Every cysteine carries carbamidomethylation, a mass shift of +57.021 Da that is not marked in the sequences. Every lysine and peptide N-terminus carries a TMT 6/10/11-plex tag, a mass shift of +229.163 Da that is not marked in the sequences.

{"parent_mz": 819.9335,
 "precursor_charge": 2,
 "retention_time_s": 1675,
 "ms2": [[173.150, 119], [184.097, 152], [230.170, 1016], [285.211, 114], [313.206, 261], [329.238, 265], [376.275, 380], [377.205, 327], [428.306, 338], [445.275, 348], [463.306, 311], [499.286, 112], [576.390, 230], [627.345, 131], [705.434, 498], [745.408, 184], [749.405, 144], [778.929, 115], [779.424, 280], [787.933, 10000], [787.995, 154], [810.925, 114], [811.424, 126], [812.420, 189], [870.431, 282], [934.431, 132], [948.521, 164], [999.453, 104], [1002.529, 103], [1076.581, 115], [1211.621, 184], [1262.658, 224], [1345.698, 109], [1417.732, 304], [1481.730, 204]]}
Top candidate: M(+15.99)WQQDELSK
Confidence: strong
Modified residues: oxidation on M1
Theoretical neutral mass: 1637.8489 Da
Error: +2.2 ppm
Share of listed intensity explained: 79%
Cleavages seen: 7 of 8
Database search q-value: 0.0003
Precursor neutral mass: 1637.852 Da
Residues whose order the peaks leave open: Q4-D5
Marked peaks:
230.170	tag ion
376.275	y1
377.205	b1
463.306	y2
499.286	b2-64
576.390	y3
627.345	b3-64
705.434	y4
787.933	p-64(2+)
810.925	p-18(2+)
811.424	p-17(2+)
870.431	b5-64
934.431	b5
948.521	y6
1076.581	y7
1262.658	y8

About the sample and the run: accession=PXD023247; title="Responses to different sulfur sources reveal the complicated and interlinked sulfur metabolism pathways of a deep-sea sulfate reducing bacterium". Organism: Oceanidesulfovibrio marinus. Recorded for this sample: run type: fraction series; strain: CS1; material: cells. Digestion: trypsin. The mass spectrometer used was Q Exactive Plus, with HCD as the fragmentation method.